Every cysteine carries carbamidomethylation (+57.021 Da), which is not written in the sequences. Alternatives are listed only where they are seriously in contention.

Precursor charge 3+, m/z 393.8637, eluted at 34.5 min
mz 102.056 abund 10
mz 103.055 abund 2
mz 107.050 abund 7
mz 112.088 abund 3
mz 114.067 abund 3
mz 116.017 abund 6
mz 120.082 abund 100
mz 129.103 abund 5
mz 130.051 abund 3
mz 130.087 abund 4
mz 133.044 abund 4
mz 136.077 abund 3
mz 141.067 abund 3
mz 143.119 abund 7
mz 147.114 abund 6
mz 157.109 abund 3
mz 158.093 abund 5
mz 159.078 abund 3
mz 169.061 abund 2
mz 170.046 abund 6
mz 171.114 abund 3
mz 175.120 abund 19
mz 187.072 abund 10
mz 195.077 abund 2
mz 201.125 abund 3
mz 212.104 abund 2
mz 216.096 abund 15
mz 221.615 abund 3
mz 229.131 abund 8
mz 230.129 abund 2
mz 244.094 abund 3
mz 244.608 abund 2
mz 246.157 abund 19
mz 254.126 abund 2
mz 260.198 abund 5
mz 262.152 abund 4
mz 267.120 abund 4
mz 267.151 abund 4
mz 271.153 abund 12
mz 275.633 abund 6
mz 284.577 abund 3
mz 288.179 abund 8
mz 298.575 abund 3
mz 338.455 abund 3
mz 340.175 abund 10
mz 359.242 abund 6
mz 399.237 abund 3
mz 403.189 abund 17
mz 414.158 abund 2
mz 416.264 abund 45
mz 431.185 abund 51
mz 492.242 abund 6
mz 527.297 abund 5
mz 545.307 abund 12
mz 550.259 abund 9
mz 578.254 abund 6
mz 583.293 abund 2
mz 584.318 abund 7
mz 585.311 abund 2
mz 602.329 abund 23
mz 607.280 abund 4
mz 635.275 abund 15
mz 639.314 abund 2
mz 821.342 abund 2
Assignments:
175.120 → y1
246.157 → y2
359.242 → y3
416.264 → y4
545.307 → y5
602.329 → y6
271.153 → b2
431.185 → b3
216.096 → b3^2
578.254 → b4
635.275 → b5
821.342 → b7
157.109 → y1-H2O
158.093 → y1-NH3
229.131 → y2-NH3
399.237 → y4-NH3
527.297 → y5-H2O
584.318 → y6-H2O
254.126 → b2-NH3
414.158 → b3-NH3
403.189 → a3
550.259 → a4
607.280 → a5
143.119 → internal GL-CO
159.078 → internal GE-CO
169.061 → internal GE-H2O
171.114 → internal GL
187.072 → internal GE
244.094 → internal GEG
102.056 → immonium E
112.088 → immonium R-NH3
120.082 → immonium F
133.044 → immonium C(cam)
Possible sequences:
#1 RNCFGEGLAR, probability 0.99
Mods: only the fixed ones; Theoretical neutral mass: 1178.5615 Da; Precursor error: +6.6 ppm; Neutral mass: 1178.569 Da

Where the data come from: Organism of origin: Homo sapiens. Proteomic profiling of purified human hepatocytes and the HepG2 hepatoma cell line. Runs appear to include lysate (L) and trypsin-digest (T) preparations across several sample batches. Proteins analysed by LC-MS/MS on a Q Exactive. The sample: method: Q Exactive, LC-MS/MS. The sample was digested using trypsin. Dissociation method: HCD.